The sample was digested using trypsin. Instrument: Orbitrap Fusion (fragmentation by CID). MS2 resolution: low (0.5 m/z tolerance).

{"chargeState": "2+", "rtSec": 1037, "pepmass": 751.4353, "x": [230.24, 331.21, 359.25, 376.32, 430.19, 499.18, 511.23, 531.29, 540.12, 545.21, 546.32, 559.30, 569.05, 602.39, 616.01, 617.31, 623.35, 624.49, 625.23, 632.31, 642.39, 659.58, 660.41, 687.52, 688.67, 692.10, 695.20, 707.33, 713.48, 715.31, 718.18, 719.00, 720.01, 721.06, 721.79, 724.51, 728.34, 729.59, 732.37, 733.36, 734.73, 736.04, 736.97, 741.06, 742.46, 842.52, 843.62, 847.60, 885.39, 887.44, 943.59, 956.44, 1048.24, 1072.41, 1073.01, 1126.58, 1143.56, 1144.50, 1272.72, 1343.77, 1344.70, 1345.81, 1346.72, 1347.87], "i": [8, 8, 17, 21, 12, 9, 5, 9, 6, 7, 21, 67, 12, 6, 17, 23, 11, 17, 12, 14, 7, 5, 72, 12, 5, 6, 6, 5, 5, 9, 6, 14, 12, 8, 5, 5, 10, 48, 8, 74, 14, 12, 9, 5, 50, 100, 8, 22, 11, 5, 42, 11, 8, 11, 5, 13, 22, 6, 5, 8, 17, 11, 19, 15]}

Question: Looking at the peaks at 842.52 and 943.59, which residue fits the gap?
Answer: The observed gap, 101.07, agrees with the residue mass of threonine (T), 101.05.

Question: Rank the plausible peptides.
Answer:
1. [TMT6plex]-EAETPQAK[Acetyl]K[TMT6plex] [99%]

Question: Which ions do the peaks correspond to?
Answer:
  376.32 y1
  546.32 y2
  617.31 y3
  842.52 y5
  943.59 y6
  1143.56 y8
  359.25 b1
  430.19 b2
  559.30 b3
  660.41 b4
  885.39 b6
  956.44 b7
  1126.58 b8
  642.39 b4-H2O
  331.21 a1
  531.29 a3
  632.31 a4
  742.46 precursor-H2O^2
  843.62 y5+i
  1144.50 y8+i

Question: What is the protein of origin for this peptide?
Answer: Nucleolar and coiled-body phosphoprotein 1 (NOLC1, Q14978), residues 594 to 602.

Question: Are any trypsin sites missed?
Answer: Zero.

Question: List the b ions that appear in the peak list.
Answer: b1, b2, b3, b4, b6, b7 and b8.